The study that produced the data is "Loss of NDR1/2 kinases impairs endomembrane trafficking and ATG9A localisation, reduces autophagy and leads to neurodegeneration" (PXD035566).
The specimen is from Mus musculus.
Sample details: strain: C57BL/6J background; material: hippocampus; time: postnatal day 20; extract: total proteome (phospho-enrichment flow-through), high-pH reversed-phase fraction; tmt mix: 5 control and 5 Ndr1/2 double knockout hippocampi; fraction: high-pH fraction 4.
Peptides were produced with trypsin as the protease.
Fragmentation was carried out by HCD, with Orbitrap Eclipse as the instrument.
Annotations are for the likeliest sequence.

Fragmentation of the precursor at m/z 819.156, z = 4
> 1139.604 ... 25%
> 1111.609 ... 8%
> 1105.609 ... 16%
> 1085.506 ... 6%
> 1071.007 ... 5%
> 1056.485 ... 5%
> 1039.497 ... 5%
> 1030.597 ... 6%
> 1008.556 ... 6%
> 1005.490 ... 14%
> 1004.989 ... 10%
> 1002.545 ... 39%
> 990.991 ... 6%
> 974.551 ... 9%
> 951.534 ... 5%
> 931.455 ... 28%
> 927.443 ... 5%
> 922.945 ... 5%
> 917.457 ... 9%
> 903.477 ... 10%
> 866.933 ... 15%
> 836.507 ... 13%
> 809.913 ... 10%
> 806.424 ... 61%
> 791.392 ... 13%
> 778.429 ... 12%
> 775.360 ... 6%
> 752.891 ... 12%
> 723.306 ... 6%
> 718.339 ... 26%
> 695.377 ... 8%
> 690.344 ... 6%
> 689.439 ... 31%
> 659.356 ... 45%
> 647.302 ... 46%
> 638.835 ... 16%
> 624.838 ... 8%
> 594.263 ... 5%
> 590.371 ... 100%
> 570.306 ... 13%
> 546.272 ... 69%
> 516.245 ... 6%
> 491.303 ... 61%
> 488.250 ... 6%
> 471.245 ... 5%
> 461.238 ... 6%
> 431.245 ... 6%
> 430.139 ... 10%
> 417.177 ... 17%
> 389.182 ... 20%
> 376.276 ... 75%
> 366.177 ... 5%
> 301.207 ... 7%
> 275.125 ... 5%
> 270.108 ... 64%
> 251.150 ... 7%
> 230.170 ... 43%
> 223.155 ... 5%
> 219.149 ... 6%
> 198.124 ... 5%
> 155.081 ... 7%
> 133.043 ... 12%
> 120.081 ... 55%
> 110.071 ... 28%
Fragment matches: 376.276 -> y1 +K(tmt), 491.303 -> y2 +D, 590.371 -> y3 +V, 689.439 -> y4 +V, 836.507 -> y5 +F, 951.534 -> y6 +D, 1008.556 -> y7 +G, 1105.609 -> y8 +P, 431.245 -> b2 +(tmt)-SN, 546.272 -> b3 +D, 659.356 -> b4 +L, 806.424 -> b5 +F, 903.477 -> b6 +P, 1002.545 -> b7 +V, 1139.604 -> b8 +H, 570.306 -> b8 2+, 638.835 -> b9 2+ +H, 695.377 -> b10 2+ +L, 752.891 -> b11 2+ +D, 809.913 -> b12 2+ +N, 866.933 -> b13 2+ +N, 931.455 -> b14 2+ +E, 1004.989 -> b15 2+ +F, 922.945 -> b14-NH3 2+, 778.429 -> a5, 974.551 -> a7, 1111.609 -> a8, 155.081 -> int(PG), 223.155 -> int(HL-CO), 251.150 -> int(HL), 270.108 -> int(PGD), 275.125 -> int(HH), 366.177 -> int(HLD), 417.177 -> int(PGDF), 430.139 -> int(C(cam)PGD), 461.238 -> int(DFVV), 471.245 -> int(PVHH), 516.245 -> int(PGDFV), 110.071 -> Imm-H, 120.081 -> Imm-F, 133.043 -> Imm-C(cam), 230.170 -> whole tag, 1005.490 -> b15 2+ isotope
Sequence: (tmt)-SNDLFPVHHLDNNEFC(cam)PGDFVVDK(tmt)
Chance of being right: 99%
Bonds covered: 22 of 23; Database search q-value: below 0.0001; Protein match: (E3-independent) E2 ubiquitin-conjugating enzyme UBE2O (Ube2o, Q6ZPJ3); Organism: Mus musculus; Residues whose order the peaks leave open: S1-N2